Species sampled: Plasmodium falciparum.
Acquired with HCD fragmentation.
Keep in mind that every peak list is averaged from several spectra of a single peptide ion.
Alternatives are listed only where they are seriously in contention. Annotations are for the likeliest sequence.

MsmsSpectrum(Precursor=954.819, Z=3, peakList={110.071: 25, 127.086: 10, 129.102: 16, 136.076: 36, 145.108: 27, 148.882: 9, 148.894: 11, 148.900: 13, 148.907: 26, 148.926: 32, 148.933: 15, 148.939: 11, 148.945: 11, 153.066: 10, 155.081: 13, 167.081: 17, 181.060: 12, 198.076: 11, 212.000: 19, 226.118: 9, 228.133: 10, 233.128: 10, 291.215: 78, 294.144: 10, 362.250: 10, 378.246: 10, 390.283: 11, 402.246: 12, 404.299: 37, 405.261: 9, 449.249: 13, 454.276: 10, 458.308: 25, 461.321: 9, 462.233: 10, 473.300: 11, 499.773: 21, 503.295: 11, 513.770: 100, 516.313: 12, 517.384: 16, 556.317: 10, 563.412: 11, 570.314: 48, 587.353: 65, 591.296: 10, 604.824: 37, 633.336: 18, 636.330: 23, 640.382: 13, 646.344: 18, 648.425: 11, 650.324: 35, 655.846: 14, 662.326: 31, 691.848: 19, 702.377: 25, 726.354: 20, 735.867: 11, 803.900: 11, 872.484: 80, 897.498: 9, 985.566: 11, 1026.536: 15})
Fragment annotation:
mz,ion
136.076,Y immonium
145.108,cleaved tag
449.249,b5++
458.308,y4
462.233,b3
513.770,b6++
570.314,b7++
587.353,y5
650.324,b8++
691.848,b9-H2O++
702.377,y6
872.484,y8
897.498,b5
985.566,y9
1026.536,b6
Suggested sequence: [+144.1021]-TSEK[+144.1021]YEIC[+57.0215]TSFENIGIDEGLLR
How sure: probable, 90%
Close rivals: none
Share of listed intensity explained: 40% | Backbone bonds with an ion: 10 of 21